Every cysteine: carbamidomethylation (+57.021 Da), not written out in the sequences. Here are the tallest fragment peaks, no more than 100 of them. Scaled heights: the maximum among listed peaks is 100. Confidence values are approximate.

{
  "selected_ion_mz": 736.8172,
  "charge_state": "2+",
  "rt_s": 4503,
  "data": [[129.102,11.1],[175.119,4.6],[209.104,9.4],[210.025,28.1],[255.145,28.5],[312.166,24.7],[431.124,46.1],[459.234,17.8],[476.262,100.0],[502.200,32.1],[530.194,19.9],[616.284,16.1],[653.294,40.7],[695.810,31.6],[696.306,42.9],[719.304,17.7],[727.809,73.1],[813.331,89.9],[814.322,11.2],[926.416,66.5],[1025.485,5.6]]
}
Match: QGDM(+15.99)VLCGSNYGR - very likely
Modifications: oxidation on M4
Precursor mass error: +1.0 ppm
Intensity explained: 48%
Organism: Pseudomonas putida
Precursor neutral mass: 1471.620 Da
Residues whose order the peaks leave open: Q1-M4, G8-G12
Ion assignments:
  175.119 y1
  653.294 y6
  813.331 y7
  926.416 y8
  1025.485 y9
  431.124 b4-17
  530.194 b5-17
  727.809 parent-18^2

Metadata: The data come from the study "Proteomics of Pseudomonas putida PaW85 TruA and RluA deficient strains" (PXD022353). Sample source (organism): Pseudomonas putida KT2440. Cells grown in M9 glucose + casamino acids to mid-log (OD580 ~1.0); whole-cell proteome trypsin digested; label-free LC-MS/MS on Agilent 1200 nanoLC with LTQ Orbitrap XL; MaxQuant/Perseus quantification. Sample details: strain: PaW85 (KT2440 isogenic); material: whole cells; genotype: wild type; medium: M9 glucose + casamino acids; time: mid-log phase. The protease used was trypsin. The instrument was LTQ Orbitrap XL.